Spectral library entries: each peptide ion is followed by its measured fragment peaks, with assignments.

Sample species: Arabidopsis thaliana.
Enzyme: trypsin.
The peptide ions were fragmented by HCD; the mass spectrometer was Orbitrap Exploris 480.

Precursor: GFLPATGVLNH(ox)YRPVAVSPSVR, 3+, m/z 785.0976
120.0813 | 5% [immonium F]
141.1028 | 18% [internal PA-CO]
169.0978 | 19% [internal PA]
175.1196 | 7% [y1]
177.1029 | 21% [a2]
205.0980 | 26% [b2]
227.2957 | 4%
252.1356 | 3% [internal PAT-H2O]
270.1458 | 9% [internal PAT]
273.1612 | 2%
318.1822 | 6% [b3]
327.1675 | 7% [internal PATG]
398.2412 | 4%
426.2357 | 5% [internal PATGV]
458.2749 | 2% [y4]
539.3209 | 2% [internal PATGVL]
545.3048 | 3% [y5]
615.8538 | 2% [y11^2]
641.0209 | 2%
641.3544 | 3%
673.3715 | 21%
679.3752 | 24% [y19^3]
692.3824 | 4% [y12^2]
717.0709 | 2% [y20^3]
717.4069 | 4% [y20^3 isotope]
749.4020 | 21% [y13^2]
797.4319 | 2% [y14-NH3^2]
805.9445 | 42% [y14^2]
855.4794 | 12% [y15^2]
883.9897 | 48% [y16^2]
911.5333 | 6% [y9]
912.5256 | 3%
926.0050 | 3% [y17-NH3^2]
934.5140 | 60% [y17^2]
961.0267 | 3% [y18-H2O^2]
970.0324 | 36% [y18^2]
1009.5547 | 3% [y19-H2O^2]
1010.0497 | 9% [y19-NH3^2]
1018.5591 | 100% [y19^2]
1075.6051 | 3%
Reliability: highly likely

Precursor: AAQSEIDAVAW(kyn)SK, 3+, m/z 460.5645
120.0810 | 14%
129.1026 | 16% [y1-H2O]
143.0819 | 21% [b2]
143.1183 | 18% [internal AV-CO]
146.0604 | 8%
147.1132 | 16% [y1]
159.0769 | 11% [internal DA-CO]
171.1134 | 14% [internal AV]
174.0556 | 10%
175.1194 | 17%
187.0720 | 11% [internal DA]
200.1034 | 8% [internal AQ]
201.1241 | 9% [internal ID-CO]
216.1347 | 8% [y2-H2O]
217.0828 | 13% [internal SE]
227.2913 | 10%
229.1187 | 9% [internal ID]
234.1456 | 47% [y2]
235.1084 | 88%
262.1196 | 15% [internal AW(kyn)]
263.1039 | 25%
271.1411 | 19% [b3]
286.1401 | 10% [internal DAV]
340.1635 | 9% [b4-H2O]
341.1464 | 11% [b4-NH3]
358.1733 | 10% [b4]
389.1829 | 9%
407.1927 | 15% [y3-NH3]
424.2201 | 16% [y3]
469.2059 | 18% [b5-H2O]
477.2466 | 16% [y4-H2O]
487.2164 | 20% [b5]
495.2575 | 100% [y4]
533.2877 | 10%
546.3005 | 78%
594.3262 | 46% [y5]
659.3853 | 76%
665.3647 | 27% [y6]
715.3270 | 8% [b7]
780.3906 | 34% [y7]
Reliability: highly likely